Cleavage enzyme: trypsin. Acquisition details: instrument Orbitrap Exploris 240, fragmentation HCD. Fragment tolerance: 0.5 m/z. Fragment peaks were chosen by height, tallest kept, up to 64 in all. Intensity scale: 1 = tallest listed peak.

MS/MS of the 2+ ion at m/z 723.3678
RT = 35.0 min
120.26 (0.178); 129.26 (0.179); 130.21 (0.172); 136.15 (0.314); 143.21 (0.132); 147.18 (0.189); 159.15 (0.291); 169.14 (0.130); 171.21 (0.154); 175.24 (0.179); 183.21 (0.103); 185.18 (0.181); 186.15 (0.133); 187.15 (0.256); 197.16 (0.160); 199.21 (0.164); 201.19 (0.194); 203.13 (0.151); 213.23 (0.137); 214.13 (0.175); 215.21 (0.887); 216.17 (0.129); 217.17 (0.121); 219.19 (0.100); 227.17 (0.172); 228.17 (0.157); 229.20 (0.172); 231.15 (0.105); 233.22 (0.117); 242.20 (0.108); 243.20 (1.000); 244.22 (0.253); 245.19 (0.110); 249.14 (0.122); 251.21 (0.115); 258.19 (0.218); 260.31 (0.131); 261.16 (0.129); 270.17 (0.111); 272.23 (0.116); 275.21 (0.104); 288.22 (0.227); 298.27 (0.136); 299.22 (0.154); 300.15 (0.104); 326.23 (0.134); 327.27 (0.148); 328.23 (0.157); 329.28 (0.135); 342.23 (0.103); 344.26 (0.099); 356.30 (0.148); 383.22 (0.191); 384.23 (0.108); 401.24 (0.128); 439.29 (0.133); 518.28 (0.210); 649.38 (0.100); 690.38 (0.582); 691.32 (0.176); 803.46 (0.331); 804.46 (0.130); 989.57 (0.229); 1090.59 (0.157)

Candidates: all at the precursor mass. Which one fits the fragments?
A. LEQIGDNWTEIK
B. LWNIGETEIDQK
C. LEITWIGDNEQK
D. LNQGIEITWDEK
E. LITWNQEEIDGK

C fits best. The number of matched b and y ions is 3 for A, 3 for B, 9 for C, 4 for D and 4 for E.

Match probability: 99%
Labelled peaks:
  147.18 y1+
  275.21 y2+
  518.28 y4+
  690.38 y6+
  803.46 y7+
  989.57 y8+
  1090.59 y9+
  243.20 b2+
  356.30 b3+
  258.19 y2-NH3+
  439.29 b4-H2O+
  215.21 a2+
  328.23 a3+
  159.15 imm(W)
  691.32 y6+ isotope
  804.46 y7+ isotope